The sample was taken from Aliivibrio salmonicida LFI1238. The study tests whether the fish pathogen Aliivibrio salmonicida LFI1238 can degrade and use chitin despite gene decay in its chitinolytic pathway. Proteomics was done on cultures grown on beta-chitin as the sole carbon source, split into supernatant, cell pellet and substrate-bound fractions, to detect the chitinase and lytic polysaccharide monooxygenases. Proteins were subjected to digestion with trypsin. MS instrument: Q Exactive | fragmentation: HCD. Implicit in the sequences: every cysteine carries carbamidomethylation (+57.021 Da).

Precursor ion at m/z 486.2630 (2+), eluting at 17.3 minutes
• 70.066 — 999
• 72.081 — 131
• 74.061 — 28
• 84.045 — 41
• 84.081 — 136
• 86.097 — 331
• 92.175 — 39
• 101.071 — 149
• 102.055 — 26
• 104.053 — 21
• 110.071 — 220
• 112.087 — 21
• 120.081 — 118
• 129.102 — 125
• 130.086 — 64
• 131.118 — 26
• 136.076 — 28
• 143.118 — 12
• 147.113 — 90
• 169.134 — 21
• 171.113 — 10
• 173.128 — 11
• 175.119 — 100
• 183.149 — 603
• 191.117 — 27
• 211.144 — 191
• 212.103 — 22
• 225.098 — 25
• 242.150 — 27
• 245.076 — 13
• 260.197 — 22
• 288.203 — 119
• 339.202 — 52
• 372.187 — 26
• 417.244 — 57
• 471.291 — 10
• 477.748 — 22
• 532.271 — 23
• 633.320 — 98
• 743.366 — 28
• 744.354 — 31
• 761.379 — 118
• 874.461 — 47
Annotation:
175.119: y1 +R
288.203: y2 +L
417.244: y3 +E
532.271: y4 +D
633.320: y5 +T
761.379: y6 +Q
874.461: y7 +L
211.144: b2 +PL
339.202: b3 +Q
743.366: y6-H2O
744.354: y6-NH3
372.187: y6-H2O²⁺
183.149: a2
477.748: p-NH3²⁺
242.150: internal-LQ
245.076: internal-DE
70.066: imm(P)
74.061: imm(T)
84.045: imm(E-H2O)
86.097: imm(L/I)
101.071: imm(Q)
102.055: imm(E)
112.087: imm(R-NH3)
Call: PLQTDELR (prob. 99%)
Molecular formula: C41H70N12O15
Calculated monoisotopic mass: 970.5084 Da
Intensity explained: 73%
Source protein: Phospho-2-dehydro-3-deoxyheptonate aldolase (aroH, B6EN02)
Location: 2-9
Protein's organism: Aliivibrio salmonicida
Precursor neutral mass: 970.511 Da
Stretches of unproven order: none